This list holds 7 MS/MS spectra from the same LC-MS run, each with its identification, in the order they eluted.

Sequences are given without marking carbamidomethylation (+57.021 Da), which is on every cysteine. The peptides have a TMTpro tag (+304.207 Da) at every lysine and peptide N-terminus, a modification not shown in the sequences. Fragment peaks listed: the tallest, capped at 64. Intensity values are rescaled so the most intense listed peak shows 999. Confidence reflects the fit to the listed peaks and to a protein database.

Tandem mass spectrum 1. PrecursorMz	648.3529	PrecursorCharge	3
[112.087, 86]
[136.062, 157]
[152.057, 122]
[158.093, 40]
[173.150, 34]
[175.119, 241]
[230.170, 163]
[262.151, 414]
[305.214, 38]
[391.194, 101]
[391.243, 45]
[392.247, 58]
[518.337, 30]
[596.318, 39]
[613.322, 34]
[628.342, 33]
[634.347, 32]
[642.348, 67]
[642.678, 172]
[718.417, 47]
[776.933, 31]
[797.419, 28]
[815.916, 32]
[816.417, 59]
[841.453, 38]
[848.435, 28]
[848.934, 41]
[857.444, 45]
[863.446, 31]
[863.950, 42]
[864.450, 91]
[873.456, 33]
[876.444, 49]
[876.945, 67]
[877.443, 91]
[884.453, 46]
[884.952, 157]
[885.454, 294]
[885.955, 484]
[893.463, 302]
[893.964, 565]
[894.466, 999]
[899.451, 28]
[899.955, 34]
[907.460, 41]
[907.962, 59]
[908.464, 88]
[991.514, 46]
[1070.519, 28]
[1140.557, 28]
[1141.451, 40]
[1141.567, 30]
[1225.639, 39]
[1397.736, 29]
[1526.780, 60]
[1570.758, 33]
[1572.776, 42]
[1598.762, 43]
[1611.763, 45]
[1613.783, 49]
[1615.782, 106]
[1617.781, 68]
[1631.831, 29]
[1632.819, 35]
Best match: GRAEGSEKEESR
P(correct): 0.99
Alternative assignments: none
Peaks accounted for:
  175.119 y_1
  262.151 y_2
  391.194 y_3
  1225.639 y_8
  613.322 y_8 2+
  518.337 b_2
  718.417 b_4
  991.514 b_7
  776.933 b_9 2+
  841.453 b_10 2+
  158.093 y_1-NH3
  642.348 precursor-H2O 3+
  642.678 precursor-NH3 3+
  112.087 immonium R-NH3
  305.214 tag ion

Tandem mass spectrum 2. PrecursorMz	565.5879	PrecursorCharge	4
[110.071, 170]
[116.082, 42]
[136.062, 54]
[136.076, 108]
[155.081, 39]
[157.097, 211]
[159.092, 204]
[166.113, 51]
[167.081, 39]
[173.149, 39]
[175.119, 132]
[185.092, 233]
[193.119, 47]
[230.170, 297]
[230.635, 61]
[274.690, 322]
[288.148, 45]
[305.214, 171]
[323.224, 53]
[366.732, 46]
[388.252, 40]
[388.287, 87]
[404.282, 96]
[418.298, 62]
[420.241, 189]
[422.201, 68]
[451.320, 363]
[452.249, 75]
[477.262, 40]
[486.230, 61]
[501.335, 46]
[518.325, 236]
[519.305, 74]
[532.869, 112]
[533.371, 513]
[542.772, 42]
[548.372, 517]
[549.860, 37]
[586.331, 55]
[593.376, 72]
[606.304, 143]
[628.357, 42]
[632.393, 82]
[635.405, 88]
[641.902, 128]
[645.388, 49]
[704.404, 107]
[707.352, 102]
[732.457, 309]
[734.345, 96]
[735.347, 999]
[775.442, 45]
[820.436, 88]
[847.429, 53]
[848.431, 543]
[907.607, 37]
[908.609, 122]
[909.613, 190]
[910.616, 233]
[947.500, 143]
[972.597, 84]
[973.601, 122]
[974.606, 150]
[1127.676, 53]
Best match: VNWATTPSSQKK
P(correct): 0.90
Alternative assignments: none
Peaks accounted for:
  451.320 y_1
  549.860 y_4 2+
  593.376 y_5 2+
  641.902 y_6 2+
  404.282 b_1
  518.325 b_2
  704.404 b_3
  775.442 b_4
  159.092 immonium W
  305.214 tag ion

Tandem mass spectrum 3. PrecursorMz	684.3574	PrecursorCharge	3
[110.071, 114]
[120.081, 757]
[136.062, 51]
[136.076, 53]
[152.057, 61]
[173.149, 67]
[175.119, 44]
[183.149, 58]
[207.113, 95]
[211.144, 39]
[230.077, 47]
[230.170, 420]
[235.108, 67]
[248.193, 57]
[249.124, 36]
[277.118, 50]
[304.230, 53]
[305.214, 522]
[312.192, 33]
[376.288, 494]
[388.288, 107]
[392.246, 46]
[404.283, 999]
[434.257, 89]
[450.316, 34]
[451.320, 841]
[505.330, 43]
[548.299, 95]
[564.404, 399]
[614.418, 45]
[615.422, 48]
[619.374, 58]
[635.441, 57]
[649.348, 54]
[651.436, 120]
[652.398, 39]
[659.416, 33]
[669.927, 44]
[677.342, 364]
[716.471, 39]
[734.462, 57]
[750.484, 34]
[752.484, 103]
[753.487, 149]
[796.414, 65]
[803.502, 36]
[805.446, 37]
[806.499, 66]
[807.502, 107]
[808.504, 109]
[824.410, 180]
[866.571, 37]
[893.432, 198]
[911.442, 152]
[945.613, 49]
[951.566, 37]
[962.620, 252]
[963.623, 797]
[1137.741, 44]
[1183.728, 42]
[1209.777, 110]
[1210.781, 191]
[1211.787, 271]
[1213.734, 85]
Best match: ENEFSFEDNAIK
P(correct): 0.99
Alternative assignments: none
Peaks accounted for:
  451.320 y_1
  564.404 y_2
  635.441 y_3
  434.257 b_1
  548.299 b_2
  677.342 b_3
  824.410 b_4
  911.442 b_5
  893.432 b_5-H2O
  649.348 a_3
  796.414 a_4
  120.081 immonium F
  305.214 tag ion
Likely co-fragmented peptide: VPLTSLK [z=2] - b_3 614.418, y_3 651.436, y_4 752.484, y_6 962.620

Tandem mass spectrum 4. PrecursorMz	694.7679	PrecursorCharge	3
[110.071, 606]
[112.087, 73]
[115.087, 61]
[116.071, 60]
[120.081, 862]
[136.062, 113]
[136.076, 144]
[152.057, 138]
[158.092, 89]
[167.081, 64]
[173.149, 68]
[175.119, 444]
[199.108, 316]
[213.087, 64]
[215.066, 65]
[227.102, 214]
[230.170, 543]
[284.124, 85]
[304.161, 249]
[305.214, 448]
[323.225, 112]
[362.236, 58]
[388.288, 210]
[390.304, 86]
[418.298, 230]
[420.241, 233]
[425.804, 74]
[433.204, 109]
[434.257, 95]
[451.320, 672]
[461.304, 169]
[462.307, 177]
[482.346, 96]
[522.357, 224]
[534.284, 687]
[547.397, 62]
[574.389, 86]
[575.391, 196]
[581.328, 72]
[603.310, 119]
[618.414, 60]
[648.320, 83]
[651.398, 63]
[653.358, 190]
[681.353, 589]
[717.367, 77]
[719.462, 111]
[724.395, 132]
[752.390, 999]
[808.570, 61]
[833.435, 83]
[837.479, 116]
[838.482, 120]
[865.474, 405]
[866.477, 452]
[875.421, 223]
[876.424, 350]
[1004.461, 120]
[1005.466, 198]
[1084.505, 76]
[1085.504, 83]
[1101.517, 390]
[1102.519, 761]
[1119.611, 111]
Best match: LKLPANWEAK
P(correct): 0.90
Alternative assignments: none
Peaks accounted for:
  451.320 y_1
  522.357 y_2
  651.398 y_3
  837.479 y_4
  1119.611 y_7
  418.298 b_1
  425.804 b_2 2+
  482.346 b_3 2+
  390.304 a_1
  305.214 tag ion
  838.482 y_4 M+1

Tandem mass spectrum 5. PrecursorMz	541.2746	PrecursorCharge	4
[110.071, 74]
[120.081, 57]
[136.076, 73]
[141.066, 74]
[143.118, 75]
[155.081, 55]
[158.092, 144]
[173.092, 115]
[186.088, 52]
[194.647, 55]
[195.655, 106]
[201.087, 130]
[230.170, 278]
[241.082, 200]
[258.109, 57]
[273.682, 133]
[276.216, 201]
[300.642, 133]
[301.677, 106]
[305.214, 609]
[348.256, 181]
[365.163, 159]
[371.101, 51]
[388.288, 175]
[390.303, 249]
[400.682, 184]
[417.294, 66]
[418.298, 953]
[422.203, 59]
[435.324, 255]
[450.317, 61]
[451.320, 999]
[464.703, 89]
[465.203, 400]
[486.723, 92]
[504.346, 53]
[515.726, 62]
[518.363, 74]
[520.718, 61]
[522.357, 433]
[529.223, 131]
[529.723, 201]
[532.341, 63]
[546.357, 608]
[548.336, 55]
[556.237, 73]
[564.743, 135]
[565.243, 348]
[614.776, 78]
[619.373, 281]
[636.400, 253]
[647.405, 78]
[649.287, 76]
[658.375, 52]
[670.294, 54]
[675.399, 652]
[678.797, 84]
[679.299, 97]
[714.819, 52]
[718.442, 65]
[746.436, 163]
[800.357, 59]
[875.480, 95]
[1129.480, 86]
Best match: LQEDAVENDDYDK
P(correct): 0.85
Alternative assignments: none
Peaks accounted for:
  451.320 y_1
  418.298 b_1
  546.357 b_2
  675.399 b_3
  548.336 y_2-H2O
  800.357 y_11-NH3 2+
  658.375 b_3-NH3
  390.303 a_1
  518.363 a_2
  647.405 a_3
  136.076 immonium Y
  305.214 tag ion

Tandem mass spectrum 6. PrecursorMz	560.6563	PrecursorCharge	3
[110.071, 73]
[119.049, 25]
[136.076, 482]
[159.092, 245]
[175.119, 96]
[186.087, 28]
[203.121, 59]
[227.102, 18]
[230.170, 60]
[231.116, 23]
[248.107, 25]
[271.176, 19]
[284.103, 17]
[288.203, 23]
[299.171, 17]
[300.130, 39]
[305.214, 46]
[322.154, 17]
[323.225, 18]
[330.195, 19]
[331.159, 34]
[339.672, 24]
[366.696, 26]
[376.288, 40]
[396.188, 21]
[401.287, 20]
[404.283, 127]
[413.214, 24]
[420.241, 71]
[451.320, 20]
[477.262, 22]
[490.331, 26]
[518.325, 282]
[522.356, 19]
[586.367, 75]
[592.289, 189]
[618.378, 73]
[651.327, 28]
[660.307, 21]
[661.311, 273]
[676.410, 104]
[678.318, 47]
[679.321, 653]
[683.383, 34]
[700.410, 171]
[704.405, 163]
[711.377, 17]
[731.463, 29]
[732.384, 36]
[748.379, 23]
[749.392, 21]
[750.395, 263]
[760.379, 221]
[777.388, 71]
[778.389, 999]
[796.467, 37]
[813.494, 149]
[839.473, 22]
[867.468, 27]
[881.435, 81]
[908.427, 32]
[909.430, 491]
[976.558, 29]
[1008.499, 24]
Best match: VNWYLNGQLIR
P(correct): 0.99
Alternative assignments: none
Peaks accounted for:
  175.119 y_1
  288.203 y_2
  401.287 y_3
  586.367 y_5
  700.410 y_6
  813.494 y_7
  976.558 y_8
  404.283 b_1
  518.325 b_2
  704.405 b_3
  867.468 b_4
  271.176 y_2-NH3
  683.383 y_6-NH3
  796.467 y_7-NH3
  376.288 a_1
  490.331 a_2
  676.410 a_3
  839.473 a_4
  299.171 internal-GQL
  300.130 internal-NGQ
  413.214 internal-LNGQ
  136.076 immonium Y
  159.092 immonium W
  305.214 tag ion

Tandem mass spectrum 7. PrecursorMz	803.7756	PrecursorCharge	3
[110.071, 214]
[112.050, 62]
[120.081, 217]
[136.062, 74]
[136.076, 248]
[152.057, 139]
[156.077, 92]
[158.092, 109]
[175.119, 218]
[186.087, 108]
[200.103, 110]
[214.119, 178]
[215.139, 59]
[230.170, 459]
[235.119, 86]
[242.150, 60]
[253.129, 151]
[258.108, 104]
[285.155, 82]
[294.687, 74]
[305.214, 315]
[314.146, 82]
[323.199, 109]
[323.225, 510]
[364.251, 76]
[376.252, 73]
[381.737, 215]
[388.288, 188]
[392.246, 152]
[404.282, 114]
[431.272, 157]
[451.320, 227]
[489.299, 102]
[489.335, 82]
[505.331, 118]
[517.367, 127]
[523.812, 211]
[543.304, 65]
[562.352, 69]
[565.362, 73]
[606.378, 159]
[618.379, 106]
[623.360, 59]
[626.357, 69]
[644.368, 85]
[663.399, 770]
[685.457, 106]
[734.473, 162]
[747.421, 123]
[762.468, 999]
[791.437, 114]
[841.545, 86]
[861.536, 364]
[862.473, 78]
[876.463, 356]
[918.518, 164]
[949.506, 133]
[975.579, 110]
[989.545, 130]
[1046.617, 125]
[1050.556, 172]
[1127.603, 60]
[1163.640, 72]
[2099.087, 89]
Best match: AIEEELQEIASEPTNK
P(correct): 0.90
Alternative assignments: none
Peaks accounted for:
  451.320 y_1
  565.362 y_2
  376.252 b_1
  489.335 b_2
  618.379 b_3
  747.421 b_4
  876.463 b_5
  989.545 b_6
  305.214 tag ion

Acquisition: Organism: Homo sapiens. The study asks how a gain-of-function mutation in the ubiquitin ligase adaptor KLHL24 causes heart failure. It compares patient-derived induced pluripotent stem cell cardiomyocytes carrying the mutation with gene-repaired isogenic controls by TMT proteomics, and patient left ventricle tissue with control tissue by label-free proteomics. Enzyme used for proteolysis: trypsin. Fragmentation by HCD; spectra measured on Orbitrap Exploris 480.